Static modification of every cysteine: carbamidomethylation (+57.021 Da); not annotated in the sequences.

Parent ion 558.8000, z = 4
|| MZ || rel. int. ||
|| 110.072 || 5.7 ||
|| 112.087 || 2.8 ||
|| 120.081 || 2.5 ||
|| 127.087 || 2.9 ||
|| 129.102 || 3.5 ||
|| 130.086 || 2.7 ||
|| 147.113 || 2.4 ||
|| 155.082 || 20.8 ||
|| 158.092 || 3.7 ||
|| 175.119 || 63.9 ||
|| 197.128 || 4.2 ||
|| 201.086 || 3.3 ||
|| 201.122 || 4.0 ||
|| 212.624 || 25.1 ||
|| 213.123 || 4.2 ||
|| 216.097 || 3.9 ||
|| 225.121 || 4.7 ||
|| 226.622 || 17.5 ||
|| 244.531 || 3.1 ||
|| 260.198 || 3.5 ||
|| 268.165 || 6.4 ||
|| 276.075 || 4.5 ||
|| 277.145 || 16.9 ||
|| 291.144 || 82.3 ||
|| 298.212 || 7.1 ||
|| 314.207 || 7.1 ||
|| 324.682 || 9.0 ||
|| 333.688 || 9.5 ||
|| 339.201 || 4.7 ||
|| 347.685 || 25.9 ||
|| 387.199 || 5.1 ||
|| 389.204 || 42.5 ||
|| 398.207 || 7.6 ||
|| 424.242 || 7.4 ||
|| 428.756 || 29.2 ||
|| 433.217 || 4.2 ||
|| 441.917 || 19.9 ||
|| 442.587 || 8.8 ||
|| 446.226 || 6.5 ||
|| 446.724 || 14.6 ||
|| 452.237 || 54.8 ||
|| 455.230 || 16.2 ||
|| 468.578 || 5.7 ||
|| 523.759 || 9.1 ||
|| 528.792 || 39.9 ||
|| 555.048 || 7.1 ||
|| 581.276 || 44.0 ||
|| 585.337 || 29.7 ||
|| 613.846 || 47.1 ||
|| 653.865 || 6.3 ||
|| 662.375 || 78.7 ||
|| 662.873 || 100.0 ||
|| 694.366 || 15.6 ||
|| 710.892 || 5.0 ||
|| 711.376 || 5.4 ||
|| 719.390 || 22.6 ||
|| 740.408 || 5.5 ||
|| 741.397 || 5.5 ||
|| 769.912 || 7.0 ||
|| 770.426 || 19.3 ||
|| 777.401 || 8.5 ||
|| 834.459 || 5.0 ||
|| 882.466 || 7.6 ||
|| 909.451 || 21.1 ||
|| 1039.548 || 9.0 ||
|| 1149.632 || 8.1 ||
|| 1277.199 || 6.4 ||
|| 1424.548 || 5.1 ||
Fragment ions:
* 662.873 = y12²⁺ 13C
* 291.144 = b5²⁺
* 662.375 = y12²⁺
* 175.119 = y1
* 452.237 = b4
* 613.846 = y11²⁺
* 581.276 = b5
* 389.204 = b7-H2O²⁺
* 528.792 = y9²⁺
* 585.337 = y10²⁺
* 428.756 = y7²⁺
* 347.685 = b6²⁺
* 719.390 = y13²⁺
* 909.451 = b8
* 155.082 = int. PG
* 441.917 = y12³⁺
* 226.622 = b4²⁺
* 455.230 = b8²⁺
* 694.366 = b6
* 446.724 = b8-NH3²⁺
* 523.759 = b10-NH3²⁺
* 1039.548 = y9-NH3
* 777.401 = b7-H2O
* 882.466 = y16-NH3²⁺
* 398.207 = b7²⁺
* 424.242 = a4
* 314.207 = int. VTI
* 769.912 = y14²⁺
* 446.226 = b8-H2O²⁺
* 268.165 = int. PGI
* 653.865 = y12-NH3²⁺
* 110.072 = immonium H
* 740.408 = y6-NH3
* 387.199 = y3
* 339.201 = int. PGIA
* 201.122 = int. VT
* 216.097 = int. TN
* 158.092 = b3²⁺
* 201.086 = int. AE
* 127.087 = int. PG-CO
* 112.087 = immonium R-NH3
Peptide matches: {"RGTHELTNPGIAEVTIRPDR": "99%"}
PTMs: none
Precursor error: -2.8 ppm
Intensity explained: 83%
Source protein: Guanine nucleotide-binding protein subunit beta-like protein 1 (GNB1L, Q9BYB4)
Protein positions: 246-265
Organism: Homo sapiens
Order not shown by the fragments: R1-T3, A12-E13, V14-R17, P18-D19

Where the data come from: The sample originates from Homo sapiens. For these spectra the fragmentation method was HCD.